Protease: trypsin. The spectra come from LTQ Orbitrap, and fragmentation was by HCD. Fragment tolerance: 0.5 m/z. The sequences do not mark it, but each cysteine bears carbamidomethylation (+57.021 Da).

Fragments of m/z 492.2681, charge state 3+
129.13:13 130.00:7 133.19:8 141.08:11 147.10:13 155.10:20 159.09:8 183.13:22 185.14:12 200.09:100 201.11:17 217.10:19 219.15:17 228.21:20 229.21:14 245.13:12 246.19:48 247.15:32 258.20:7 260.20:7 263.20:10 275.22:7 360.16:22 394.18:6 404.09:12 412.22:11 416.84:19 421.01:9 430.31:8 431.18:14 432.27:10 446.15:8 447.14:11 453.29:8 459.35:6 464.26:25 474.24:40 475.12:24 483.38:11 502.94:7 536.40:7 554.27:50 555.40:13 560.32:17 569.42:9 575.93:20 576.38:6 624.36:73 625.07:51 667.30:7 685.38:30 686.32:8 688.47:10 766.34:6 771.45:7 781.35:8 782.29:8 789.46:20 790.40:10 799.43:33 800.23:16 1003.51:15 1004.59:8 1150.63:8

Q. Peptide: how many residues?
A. Number of residues: 13.

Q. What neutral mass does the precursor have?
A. Neutral mass: 1473.782 Da; formula: (m/z − 1.00728) × 3.

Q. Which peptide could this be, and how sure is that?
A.
  NLPFDVTKGEVQK: 0.99

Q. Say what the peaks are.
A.
- y(1)-H2O, 129.13
- y(1), 147.10
- a(2), 200.09
- b(2), 228.21
- y(2), 275.22
- b(7)^2, 394.18
- y(11)^3, 416.84
- y(5), 560.32
- b(5)-H2O, 569.42
- y(10)^2, 575.93
- y(11)^2, 624.36
- y(6), 688.47
- y(7)-H2O, 771.45
- y(7), 789.46
- y(7) M+1, 790.40
- y(9), 1003.51
- y(9) M+1, 1004.59
- y(10), 1150.63

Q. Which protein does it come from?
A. RNA-binding protein 12B-A (Rbm12b1, Q80YR9), residues 407 to 419; the same sequence is also encoded elsewhere (other genes: 1).

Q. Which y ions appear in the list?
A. y1, y2, y5, y6, y7, y9, y10 and y11.

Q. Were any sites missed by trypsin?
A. 1 missed: after K8.

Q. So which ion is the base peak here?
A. Identity of m/z 200.09: a(2) - the first 2 residues (NL), charge 1+, minus CO.